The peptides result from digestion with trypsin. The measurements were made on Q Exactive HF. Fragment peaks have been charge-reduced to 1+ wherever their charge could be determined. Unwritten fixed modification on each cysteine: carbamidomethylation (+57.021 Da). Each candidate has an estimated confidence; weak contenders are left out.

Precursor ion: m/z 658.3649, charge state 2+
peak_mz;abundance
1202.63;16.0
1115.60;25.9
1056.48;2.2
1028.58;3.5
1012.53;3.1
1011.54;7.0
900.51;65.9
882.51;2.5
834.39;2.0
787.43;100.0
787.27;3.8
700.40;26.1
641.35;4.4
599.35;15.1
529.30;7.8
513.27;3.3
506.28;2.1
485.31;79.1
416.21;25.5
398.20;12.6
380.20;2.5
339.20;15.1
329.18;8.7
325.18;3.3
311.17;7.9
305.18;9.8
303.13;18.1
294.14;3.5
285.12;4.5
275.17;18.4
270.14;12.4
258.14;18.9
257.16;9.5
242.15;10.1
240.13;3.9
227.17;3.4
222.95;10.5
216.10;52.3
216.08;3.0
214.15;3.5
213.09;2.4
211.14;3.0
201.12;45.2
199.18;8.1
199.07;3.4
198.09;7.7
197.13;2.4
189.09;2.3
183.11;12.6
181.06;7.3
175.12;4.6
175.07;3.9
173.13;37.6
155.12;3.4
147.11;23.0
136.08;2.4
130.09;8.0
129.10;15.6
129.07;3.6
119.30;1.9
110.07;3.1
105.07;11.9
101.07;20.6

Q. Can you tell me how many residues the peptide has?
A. The peptide is 12 residues long.

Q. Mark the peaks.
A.
147.11: y1
275.17: y2
485.31: y4
599.35: y5
700.40: y6
787.43: y7
900.51: y8
1028.58: y9
1115.60: y10
1202.63: y11
201.12: b2
416.21: b4
529.30: b5
129.10: y1-18
130.09: y1-17
257.16: y2-18
258.14: y2-17
882.51: y8-18
1011.54: y9-17
506.28: y9-17^2
183.11: b2-18
270.14: b3-18
398.20: b4-18
173.13: a2
175.07: internal SS
189.09: internal ST
198.09: internal SQ-18
211.14: internal PL
214.15: internal QL-28
216.10: internal SQ
242.15: internal QL
285.12: internal SSQ-18
303.13: internal SSQ
311.17: internal SQL-18
325.18: internal NPL
329.18: internal SQL
339.20: internal PLQ
101.07: imm(Q)

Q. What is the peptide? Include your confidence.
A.
1. ISSQLSTNPLQK (prob. 99%)

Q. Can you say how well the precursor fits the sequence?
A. Referenced to the computed m/z of 658.3644, the error is +0.7 ppm.

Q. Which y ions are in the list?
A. y1, y2, y4, y5, y6, y7, y8, y9, y10 and y11.

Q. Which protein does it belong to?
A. Frequency clock protein (BJF96_g4188, A0AA44WK64), residues 717 to 728.

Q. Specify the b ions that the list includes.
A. b2, b4 and b5.